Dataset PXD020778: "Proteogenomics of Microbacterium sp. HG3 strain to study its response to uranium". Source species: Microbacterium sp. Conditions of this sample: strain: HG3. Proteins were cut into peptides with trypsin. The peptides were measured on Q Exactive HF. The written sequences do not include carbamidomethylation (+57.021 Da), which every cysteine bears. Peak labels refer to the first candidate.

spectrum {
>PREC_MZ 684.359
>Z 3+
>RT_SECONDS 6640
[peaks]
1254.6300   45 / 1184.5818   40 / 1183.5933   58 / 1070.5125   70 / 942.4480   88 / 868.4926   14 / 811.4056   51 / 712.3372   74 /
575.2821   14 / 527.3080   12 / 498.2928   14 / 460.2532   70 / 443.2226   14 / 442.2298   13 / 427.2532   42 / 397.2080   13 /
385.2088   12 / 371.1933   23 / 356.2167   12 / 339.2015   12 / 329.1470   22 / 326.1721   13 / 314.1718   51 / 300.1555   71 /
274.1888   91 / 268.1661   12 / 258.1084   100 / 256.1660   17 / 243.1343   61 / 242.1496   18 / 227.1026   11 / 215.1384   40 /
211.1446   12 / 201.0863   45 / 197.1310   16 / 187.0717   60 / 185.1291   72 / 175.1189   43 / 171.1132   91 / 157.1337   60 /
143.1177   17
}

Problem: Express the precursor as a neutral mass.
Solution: That works out to 2050.055 Da: (m/z − 1.00728) × 3.

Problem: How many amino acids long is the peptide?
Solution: 19 residues.

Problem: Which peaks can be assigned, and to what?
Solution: 143.1177 = a2 | 157.1337 = int AL-CO | 171.1132 = b2 | 175.1189 = y1 | 185.1291 = int AL | 187.0717 = int GE | 201.0863 = int EA | 215.1384 = int LE-CO | 242.1496 = int LQ | 243.1343 = int LE | 256.1660 = int AAL | 258.1084 = int GEA | 274.1888 = y2 | 300.1555 = b3 | 314.1718 = int ALE | 329.1470 = int GEAA | 356.2167 = int LEL | 371.1933 = b4 | 385.2088 = int EAAL | 397.2080 = y7-H2O++ | 427.2532 = int ALEL | 442.2298 = b5 | 443.2226 = y4-NH3 | 460.2532 = y4 | 575.2821 = y5 | 712.3372 = y6 | 811.4056 = y7 | 942.4480 = y8 | 1070.5125 = y9 | 1183.5933 = y10 | 1254.6300 = y11

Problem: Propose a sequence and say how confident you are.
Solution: LGEAALELALQMVHDGEVR
Assignment confidence: 0.99